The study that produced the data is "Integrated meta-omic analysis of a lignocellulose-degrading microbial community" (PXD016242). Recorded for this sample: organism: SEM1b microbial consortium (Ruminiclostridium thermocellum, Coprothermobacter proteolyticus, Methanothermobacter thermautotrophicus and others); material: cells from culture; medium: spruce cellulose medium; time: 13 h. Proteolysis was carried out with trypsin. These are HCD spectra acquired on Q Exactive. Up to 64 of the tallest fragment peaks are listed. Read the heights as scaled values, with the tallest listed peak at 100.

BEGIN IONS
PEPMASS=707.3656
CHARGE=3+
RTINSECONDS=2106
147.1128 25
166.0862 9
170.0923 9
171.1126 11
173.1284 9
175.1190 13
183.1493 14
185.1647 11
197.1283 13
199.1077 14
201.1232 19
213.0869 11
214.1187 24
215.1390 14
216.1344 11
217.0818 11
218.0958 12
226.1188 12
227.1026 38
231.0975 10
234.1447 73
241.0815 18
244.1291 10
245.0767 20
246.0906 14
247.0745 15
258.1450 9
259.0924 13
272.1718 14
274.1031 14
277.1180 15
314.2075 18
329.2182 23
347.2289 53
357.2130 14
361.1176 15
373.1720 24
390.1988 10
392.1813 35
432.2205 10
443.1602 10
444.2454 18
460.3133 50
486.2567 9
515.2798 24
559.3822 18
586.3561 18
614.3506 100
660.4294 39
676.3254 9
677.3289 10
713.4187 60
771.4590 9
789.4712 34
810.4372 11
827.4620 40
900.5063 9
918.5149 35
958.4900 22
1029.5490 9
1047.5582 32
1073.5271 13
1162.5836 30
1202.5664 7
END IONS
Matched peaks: 147.1128: y(1)+ +K, 234.1447: y(2)+ +S, 347.2289: y(3)+ +L, 460.3133: y(4)+ +L, 559.3822: y(5)+ +V, 660.4294: y(6)+ +T, 789.4712: y(7)+ +E, 918.5149: y(8)+ +E, 1047.5582: y(9)+ +E, 1162.5836: y(10)+ +D, 329.2182: b(3)+ +KLS, 444.2454: b(4)+ +D, 515.2798: b(5)+ +A, 258.1450: b(5)++, 614.3506: b(6)+ +V, 713.4187: b(7)+ +V, 357.2130: b(7)++, 827.4620: b(8)+ +N, 1073.5271: b(10)+ +MD, 1202.5664: b(11)+ +E, 216.1344: y(2)-H2O+, 771.4590: y(7)-H2O+, 900.5063: y(8)-H2O+, 1029.5490: y(9)-H2O+, 810.4372: b(8)-NH3+, 586.3561: a(6)+, 171.1126: internal AV, 173.1284: internal LS-CO, 201.1232: internal LS, 213.0869: internal ET-H2O, 214.1187: internal VN, 217.0818: internal DE-CO, 218.0958: internal NM-CO, 231.0975: internal ET, 241.0815: internal EE-H2O, 245.0767: internal DE, 246.0906: internal NM, 247.0745: internal MD, 259.0924: internal EE, 274.1031: internal SDA, 314.2075: internal TVL, 361.1176: internal NMD, 373.1720: internal SDAV
Possible peptides: {"KLSDAVVNMDEEETVLLSK": "99%"}
PTMs: none
Precursor mass error: +1.5 ppm
Intensity explained: 77%
Bond coverage: 16 of 18
Protein match: Cobalamin B12-binding domain protein (Cthe_2784, A3DJ54)
Location: 11-29
Order not shown by the fragments: K1-S3